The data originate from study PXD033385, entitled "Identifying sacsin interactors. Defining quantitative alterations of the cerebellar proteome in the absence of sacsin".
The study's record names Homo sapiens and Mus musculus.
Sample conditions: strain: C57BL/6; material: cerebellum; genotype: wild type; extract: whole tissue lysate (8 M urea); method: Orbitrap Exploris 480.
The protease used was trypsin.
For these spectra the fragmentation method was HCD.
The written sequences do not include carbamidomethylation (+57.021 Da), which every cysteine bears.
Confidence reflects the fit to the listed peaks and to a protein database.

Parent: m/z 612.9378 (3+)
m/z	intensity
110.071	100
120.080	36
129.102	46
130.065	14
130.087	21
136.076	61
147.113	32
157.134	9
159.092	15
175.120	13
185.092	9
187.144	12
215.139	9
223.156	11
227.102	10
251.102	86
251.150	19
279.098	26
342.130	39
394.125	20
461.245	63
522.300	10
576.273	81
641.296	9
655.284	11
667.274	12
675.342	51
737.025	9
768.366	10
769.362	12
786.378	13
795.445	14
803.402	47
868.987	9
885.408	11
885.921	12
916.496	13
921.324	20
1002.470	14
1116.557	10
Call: DYDPEDWLQVDGATGR
Conf.: almost certain
Other possibilities: nothing close
Mods: none; Error: -2.5 ppm; Matched intensity: 54%; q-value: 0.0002; Protein: Cadherin-15 (Cdh15, P33146); Observed mass: 1835.792 Da
Fragment assignments:
  175.120 y(1)+
  461.245 y(5)+
  576.273 y(6)+
  675.342 y(7)+
  803.402 y(8)+
  279.098 b(2)+
  394.125 b(3)+
  921.324 b(7)+
  786.378 y(8)-NH3+
  251.102 a(2)+
  227.102 internal PE
  342.130 internal DPE
  641.296 internal PEDWL
  136.076 Imm-Y
  159.092 Imm-W